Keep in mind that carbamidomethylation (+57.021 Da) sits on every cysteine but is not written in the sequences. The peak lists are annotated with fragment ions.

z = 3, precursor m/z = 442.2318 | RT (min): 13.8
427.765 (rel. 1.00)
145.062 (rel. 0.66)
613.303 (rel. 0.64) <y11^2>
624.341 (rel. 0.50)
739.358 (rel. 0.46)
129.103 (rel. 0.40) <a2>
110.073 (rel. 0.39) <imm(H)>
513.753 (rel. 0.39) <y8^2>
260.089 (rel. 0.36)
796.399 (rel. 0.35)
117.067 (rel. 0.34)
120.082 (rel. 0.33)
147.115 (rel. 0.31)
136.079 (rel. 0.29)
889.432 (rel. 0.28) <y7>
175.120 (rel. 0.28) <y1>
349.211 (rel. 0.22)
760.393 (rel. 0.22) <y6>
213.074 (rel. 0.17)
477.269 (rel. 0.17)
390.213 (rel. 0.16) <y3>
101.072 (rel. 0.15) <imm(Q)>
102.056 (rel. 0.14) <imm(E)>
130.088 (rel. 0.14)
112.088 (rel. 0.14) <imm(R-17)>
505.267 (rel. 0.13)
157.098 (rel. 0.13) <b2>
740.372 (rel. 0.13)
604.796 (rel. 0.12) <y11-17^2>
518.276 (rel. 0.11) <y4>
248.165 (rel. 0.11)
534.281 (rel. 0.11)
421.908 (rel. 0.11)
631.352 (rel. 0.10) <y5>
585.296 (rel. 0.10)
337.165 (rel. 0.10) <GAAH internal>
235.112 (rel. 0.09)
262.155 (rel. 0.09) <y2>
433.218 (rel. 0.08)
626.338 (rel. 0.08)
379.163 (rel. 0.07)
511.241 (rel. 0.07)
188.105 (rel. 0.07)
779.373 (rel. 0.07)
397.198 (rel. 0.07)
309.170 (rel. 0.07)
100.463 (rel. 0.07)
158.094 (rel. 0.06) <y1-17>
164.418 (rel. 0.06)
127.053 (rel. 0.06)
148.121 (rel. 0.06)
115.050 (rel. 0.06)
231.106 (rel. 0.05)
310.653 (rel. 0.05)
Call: VGAAHEELQQSR
Assignment confidence: very high
Mods: none
Theoretical neutral mass: 1323.6531 Da
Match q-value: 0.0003
Source protein: Prelamin-A/C (LMNA, P02545)
Protein positions: 285-296
Species: Homo sapiens
Measured neutral mass: 1323.674 Da
Order not fixed by the main ion series: none

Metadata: The sample under study is from Homo sapiens. Enzymatic digestion was performed using trypsin. Note that the data were acquired on Q Exactive with HCD fragmentation.